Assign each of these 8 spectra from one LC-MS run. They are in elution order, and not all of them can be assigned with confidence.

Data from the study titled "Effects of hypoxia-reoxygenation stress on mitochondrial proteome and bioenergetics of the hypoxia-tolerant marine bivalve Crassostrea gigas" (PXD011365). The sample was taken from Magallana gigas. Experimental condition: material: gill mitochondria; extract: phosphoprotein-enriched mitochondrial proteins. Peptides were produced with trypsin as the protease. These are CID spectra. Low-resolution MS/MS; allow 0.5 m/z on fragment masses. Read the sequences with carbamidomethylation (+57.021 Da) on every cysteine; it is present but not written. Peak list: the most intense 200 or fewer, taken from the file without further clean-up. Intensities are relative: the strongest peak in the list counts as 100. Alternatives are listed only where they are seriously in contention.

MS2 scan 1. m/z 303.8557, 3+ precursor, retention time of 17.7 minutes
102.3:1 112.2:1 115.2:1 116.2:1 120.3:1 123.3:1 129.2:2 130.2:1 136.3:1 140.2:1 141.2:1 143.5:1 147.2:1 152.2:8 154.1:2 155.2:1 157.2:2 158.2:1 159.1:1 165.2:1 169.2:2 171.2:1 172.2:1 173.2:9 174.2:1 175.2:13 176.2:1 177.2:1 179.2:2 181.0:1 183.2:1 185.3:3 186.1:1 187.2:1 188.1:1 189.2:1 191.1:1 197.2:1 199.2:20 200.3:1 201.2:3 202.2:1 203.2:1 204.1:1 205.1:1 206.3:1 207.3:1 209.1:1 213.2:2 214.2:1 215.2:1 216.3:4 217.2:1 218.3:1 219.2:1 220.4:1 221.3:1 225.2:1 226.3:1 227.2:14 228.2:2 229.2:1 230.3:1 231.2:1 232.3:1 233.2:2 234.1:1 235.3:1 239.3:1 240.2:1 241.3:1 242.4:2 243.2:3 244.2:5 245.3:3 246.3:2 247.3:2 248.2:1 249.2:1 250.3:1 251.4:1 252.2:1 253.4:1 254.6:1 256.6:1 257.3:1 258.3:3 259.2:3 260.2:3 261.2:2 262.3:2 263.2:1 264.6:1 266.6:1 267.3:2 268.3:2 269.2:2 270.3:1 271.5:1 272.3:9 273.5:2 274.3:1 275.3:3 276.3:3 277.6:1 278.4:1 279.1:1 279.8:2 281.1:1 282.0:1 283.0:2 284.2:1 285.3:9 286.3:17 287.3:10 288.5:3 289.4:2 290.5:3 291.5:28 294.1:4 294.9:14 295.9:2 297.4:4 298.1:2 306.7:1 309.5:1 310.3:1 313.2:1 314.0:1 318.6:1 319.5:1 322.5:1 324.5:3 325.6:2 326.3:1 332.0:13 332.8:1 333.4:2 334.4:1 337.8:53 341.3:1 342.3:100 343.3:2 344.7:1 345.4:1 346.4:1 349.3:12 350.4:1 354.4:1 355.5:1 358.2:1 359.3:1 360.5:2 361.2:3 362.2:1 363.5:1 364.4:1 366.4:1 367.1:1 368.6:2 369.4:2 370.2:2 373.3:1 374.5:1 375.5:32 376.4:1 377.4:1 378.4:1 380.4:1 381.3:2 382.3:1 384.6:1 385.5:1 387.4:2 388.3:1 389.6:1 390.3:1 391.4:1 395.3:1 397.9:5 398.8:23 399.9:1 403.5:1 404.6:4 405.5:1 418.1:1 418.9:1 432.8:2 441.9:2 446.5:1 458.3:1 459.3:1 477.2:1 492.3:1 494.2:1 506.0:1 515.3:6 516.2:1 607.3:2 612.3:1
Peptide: IIAPPDRK
Probability correct: 65%
Alternative assignments: none in contention
Peak annotations: 199.2: a2, 227.2: b2, 258.3: y4^2+, 285.3: y2-18, 286.3: y2-17, 342.3: y6^2+, 398.8: y7^2+, 515.3: y4, 516.2: y4 M+1, 607.3: b6

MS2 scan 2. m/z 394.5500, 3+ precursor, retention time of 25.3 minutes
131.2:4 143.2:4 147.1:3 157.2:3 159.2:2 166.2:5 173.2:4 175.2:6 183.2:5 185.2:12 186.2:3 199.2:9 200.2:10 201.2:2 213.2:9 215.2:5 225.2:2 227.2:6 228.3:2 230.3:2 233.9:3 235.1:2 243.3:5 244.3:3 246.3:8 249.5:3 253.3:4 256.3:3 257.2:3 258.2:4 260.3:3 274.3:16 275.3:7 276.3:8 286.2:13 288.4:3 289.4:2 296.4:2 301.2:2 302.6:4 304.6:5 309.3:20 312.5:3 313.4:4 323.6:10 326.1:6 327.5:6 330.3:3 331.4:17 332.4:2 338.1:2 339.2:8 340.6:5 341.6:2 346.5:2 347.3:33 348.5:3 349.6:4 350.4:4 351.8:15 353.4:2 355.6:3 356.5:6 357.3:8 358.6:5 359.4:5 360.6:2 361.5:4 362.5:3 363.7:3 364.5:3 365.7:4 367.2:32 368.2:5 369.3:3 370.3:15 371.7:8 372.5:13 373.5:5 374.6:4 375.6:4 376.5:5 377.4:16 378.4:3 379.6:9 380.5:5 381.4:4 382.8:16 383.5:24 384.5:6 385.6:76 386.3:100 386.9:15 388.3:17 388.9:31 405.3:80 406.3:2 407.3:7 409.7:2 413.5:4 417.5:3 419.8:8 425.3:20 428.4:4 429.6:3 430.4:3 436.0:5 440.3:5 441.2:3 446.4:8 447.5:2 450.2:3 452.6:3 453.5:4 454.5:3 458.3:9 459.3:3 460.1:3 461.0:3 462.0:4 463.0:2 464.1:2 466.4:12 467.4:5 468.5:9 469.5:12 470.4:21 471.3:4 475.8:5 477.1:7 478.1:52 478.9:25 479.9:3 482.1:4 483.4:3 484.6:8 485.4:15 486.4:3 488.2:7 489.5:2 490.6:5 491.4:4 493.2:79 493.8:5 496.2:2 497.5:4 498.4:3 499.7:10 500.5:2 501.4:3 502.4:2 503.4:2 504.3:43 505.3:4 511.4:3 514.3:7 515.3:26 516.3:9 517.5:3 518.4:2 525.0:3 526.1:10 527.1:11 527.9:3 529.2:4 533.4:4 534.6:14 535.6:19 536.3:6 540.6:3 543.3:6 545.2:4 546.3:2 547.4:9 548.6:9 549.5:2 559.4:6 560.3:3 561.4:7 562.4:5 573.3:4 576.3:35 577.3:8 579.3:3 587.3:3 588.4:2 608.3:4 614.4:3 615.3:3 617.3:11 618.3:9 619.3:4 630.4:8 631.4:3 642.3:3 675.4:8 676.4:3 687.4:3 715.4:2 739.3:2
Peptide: none found

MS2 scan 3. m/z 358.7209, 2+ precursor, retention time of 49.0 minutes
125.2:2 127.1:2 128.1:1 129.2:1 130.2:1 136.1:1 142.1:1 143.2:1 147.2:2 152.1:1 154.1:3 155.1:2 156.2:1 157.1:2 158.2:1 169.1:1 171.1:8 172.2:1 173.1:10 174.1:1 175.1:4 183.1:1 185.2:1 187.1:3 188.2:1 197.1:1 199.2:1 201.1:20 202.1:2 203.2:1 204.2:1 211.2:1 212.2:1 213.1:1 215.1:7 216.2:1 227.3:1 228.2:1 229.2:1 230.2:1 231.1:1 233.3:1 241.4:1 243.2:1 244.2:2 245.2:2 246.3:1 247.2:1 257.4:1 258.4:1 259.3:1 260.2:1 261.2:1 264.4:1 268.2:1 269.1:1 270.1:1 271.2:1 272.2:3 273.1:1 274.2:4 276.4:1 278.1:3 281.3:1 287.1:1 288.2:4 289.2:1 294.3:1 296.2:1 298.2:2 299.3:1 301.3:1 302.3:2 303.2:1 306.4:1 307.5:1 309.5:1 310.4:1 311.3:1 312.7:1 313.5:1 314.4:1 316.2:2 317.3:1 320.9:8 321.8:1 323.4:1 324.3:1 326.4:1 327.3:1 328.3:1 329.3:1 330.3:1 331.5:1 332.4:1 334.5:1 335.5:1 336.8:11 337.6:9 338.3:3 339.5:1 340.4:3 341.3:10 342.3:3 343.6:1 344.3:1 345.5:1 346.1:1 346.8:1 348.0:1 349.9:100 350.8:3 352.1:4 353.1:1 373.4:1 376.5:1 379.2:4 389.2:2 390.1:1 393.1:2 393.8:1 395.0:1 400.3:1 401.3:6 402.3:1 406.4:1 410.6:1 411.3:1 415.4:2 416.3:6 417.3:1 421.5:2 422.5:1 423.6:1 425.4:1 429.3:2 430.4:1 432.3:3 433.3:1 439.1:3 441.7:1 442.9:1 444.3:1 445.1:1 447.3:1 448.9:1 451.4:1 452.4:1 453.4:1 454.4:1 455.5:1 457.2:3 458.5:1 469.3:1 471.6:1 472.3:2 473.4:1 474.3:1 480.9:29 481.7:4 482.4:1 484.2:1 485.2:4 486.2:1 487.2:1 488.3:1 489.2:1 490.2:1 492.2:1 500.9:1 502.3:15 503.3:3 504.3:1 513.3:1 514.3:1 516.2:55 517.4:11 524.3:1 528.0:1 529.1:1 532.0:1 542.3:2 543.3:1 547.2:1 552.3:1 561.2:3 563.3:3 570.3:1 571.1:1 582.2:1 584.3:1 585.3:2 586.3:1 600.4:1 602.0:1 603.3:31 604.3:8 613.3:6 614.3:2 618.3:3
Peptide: unknown

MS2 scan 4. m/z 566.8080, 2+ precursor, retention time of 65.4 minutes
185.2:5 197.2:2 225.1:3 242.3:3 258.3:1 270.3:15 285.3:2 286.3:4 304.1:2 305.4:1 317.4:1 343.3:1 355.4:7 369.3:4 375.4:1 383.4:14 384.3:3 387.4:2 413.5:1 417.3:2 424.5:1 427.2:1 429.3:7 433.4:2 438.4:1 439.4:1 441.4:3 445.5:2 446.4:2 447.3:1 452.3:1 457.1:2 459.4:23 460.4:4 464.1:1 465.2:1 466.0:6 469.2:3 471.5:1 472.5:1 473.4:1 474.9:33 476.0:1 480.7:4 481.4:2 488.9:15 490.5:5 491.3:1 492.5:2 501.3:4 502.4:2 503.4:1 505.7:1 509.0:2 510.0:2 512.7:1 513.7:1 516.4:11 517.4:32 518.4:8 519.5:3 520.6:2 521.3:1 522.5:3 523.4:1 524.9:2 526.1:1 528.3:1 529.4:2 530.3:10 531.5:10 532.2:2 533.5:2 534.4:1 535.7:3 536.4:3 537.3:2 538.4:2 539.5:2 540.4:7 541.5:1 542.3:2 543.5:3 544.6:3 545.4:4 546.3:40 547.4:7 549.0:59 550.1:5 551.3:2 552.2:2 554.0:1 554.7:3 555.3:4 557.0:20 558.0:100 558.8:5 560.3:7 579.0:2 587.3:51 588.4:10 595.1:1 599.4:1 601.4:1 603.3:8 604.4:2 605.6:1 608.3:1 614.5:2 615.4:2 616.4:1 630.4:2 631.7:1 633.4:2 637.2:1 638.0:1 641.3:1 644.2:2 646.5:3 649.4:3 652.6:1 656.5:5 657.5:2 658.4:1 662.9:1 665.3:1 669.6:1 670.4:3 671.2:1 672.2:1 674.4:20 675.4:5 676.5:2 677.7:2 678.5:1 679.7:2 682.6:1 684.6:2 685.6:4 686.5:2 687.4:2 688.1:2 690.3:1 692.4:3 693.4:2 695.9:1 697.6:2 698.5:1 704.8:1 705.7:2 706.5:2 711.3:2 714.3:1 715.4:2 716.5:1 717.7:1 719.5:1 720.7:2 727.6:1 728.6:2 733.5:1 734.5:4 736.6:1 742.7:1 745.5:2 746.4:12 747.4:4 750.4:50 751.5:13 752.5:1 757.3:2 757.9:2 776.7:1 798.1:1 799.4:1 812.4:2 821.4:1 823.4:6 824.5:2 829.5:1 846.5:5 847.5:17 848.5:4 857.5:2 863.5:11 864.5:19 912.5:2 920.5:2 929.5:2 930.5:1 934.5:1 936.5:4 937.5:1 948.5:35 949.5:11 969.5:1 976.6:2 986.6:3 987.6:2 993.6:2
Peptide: no confident match

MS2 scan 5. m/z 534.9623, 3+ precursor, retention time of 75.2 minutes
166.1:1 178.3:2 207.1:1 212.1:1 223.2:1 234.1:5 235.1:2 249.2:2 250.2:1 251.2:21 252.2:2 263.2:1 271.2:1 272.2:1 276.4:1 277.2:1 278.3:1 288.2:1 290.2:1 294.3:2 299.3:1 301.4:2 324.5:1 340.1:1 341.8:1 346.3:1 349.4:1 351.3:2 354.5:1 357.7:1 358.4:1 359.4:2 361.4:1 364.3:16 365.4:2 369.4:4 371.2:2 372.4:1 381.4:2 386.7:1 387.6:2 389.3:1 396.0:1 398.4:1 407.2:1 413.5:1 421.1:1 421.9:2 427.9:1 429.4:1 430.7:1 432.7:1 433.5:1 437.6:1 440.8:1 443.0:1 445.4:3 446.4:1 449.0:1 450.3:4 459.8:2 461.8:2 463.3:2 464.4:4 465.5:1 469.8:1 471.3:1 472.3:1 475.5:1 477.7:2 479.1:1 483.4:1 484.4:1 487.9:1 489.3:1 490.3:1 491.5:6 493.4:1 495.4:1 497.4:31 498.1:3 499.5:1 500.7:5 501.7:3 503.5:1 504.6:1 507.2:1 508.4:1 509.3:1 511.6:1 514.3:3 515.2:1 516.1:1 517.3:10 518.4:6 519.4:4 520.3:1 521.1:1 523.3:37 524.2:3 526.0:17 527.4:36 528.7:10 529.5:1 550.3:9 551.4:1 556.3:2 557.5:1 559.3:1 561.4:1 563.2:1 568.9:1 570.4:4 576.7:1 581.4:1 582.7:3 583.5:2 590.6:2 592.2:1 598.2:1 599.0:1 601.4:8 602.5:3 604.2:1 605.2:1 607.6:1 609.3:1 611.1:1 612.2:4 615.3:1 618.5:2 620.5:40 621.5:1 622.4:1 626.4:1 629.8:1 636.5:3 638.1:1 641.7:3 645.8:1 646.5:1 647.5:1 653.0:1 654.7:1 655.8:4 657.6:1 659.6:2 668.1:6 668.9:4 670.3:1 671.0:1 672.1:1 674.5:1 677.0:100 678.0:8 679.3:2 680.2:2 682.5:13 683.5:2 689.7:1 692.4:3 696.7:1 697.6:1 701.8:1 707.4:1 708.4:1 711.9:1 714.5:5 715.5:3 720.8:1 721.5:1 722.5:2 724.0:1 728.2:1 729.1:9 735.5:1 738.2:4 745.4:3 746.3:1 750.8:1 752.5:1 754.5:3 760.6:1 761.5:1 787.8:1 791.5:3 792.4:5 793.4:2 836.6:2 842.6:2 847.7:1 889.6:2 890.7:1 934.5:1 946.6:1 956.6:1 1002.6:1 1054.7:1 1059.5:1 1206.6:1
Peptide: unassigned

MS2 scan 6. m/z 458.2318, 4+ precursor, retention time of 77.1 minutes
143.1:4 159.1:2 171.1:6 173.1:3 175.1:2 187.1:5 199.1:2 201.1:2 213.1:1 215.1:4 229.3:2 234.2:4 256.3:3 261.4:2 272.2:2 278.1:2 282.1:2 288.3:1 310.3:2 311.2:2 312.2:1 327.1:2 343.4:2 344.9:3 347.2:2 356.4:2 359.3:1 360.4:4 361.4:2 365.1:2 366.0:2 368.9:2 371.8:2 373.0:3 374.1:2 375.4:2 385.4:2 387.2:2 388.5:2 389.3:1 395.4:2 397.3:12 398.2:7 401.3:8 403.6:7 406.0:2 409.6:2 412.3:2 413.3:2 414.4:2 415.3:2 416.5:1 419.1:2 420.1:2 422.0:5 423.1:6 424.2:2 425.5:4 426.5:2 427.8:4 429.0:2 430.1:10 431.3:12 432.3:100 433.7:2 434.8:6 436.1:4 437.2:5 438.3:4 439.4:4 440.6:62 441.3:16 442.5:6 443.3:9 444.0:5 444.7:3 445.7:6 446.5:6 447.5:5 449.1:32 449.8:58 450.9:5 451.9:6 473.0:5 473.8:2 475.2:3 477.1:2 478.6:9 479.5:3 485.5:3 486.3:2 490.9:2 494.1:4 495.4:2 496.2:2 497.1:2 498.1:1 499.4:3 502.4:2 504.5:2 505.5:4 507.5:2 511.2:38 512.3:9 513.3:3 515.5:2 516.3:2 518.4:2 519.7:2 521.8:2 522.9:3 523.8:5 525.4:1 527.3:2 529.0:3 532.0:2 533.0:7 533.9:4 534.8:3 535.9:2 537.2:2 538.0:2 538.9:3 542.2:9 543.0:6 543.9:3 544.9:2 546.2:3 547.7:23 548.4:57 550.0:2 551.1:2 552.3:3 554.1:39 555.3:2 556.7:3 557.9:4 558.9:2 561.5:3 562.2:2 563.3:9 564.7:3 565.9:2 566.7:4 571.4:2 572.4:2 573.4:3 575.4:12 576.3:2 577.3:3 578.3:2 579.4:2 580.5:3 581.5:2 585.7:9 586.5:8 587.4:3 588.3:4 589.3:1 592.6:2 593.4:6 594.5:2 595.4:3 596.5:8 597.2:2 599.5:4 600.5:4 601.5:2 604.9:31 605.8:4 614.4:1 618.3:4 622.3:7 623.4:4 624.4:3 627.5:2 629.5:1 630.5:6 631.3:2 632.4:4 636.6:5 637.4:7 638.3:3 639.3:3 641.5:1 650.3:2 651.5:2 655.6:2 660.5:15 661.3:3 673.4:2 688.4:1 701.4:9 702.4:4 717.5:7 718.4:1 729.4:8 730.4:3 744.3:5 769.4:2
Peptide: no reliable match

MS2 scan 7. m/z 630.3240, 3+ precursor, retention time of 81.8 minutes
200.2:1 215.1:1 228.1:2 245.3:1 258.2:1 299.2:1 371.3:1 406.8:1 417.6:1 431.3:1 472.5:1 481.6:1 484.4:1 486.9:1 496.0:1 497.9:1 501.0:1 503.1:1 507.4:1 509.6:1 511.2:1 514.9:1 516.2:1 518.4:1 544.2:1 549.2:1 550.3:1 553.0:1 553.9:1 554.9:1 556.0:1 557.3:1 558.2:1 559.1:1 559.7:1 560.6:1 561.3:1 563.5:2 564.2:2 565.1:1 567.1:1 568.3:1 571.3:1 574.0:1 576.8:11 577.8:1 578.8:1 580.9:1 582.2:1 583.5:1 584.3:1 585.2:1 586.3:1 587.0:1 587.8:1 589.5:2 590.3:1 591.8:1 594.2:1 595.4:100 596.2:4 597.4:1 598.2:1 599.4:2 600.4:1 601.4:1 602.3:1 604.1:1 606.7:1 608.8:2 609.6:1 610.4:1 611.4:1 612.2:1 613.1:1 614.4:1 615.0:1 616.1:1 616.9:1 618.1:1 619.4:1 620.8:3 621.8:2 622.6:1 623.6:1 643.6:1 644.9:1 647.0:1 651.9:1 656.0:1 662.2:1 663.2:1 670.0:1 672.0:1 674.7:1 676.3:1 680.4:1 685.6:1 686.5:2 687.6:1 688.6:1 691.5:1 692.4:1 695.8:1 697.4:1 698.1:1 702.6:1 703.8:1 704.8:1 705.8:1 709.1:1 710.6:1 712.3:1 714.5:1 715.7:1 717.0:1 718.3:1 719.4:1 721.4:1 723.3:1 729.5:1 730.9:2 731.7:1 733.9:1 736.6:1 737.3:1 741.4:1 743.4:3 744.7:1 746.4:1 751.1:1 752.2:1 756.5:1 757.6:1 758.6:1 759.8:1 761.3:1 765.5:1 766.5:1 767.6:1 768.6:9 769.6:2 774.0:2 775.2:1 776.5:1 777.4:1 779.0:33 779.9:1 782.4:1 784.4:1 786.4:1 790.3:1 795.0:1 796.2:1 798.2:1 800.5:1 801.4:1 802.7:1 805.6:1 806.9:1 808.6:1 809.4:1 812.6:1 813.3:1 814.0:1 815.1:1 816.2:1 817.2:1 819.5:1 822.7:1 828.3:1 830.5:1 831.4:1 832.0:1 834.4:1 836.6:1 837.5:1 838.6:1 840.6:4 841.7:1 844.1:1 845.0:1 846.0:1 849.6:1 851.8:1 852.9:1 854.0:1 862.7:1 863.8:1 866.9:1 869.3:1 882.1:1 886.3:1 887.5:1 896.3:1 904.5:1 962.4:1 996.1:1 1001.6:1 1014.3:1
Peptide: INGKDAITSEEIDEINK
Probability correct: 30%
Alternative assignments: none in contention
Peak annotations: 228.1: b2, 589.5: y10^2+

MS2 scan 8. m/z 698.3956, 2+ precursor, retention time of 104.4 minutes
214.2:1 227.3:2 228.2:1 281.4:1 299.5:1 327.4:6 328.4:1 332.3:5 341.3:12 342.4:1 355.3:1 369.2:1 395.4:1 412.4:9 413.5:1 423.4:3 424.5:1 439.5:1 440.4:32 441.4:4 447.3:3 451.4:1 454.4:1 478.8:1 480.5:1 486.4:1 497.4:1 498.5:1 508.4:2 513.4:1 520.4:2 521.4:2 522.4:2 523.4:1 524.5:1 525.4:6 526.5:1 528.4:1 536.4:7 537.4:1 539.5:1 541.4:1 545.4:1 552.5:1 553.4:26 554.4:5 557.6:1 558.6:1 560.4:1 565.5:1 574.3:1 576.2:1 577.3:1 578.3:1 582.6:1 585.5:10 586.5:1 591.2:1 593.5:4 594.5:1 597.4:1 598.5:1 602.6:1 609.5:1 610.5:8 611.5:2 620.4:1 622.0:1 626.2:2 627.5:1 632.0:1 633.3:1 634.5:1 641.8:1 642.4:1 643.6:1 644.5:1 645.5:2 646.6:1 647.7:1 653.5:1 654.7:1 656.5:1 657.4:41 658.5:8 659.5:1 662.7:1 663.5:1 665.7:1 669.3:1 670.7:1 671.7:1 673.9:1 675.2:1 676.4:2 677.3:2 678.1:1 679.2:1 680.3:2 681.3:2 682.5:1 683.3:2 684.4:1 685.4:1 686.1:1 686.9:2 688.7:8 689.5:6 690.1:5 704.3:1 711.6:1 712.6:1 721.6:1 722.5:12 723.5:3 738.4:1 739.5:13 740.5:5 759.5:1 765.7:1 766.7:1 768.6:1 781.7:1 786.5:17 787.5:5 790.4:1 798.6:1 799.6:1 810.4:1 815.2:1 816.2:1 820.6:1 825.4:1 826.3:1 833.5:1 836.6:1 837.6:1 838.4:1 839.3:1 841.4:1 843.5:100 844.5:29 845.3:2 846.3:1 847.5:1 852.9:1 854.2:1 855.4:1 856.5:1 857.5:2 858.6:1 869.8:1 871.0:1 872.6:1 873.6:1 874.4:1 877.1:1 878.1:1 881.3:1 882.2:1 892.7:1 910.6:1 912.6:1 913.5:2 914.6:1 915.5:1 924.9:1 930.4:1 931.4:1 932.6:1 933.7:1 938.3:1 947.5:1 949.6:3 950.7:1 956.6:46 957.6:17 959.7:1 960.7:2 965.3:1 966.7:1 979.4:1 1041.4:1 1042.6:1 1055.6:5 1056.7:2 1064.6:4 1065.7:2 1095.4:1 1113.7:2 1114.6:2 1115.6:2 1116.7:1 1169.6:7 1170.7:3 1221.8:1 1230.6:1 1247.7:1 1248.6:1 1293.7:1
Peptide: no confident match